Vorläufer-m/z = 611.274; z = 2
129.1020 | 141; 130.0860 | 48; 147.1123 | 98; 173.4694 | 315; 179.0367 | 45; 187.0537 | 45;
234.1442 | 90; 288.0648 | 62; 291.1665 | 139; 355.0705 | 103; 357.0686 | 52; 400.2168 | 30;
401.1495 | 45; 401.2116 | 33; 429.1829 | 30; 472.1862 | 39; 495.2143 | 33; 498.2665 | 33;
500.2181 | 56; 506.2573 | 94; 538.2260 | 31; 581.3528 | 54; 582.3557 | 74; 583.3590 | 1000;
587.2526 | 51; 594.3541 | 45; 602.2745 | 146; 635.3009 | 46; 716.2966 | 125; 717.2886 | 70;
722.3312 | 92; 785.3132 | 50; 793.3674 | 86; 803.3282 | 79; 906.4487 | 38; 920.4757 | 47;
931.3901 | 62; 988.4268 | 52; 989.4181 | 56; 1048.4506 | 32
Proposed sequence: M(+15.99)GE(-18.01)LASESQGSK (fair)
Measured neutral mass: 1220.533 Da
Fragment ions:
precursor-H2O^2 602.27
y1-H2O 129.10
y3 291.17
b7 716.30
y1 147.11
y5 506.26
y7 722.33
y2 234.14
y8 793.37
b8 803.33
b9 931.39
b5 500.22
b6 587.25
b8-H2O 785.31
y1-NH3 130.09
y6 635.30
b2-H2O 187.05
y9 906.45
y4-H2O 401.21
b4 429.18

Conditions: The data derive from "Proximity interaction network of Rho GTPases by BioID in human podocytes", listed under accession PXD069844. Organism(s): Homo sapiens. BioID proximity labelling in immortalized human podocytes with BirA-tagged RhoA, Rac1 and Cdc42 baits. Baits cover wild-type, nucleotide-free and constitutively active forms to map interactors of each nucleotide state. Doxycycline-induced BirA-Rho GTPase, 50 uM biotin 16 h, RIPA lysis, streptavidin pulldown, gel stacking band, trypsin digestion, nanoLC 3 h gradient, Orbitrap Fusion HCD, Mascot search. Sample conditions: material: immortalized podocytes, streptavidin pulldown; treatment: BioID bait Rac1; genotype: nucleotide-free mutant. Peptides were produced with trypsin as the protease. For these measurements the instrument was Orbitrap Fusion.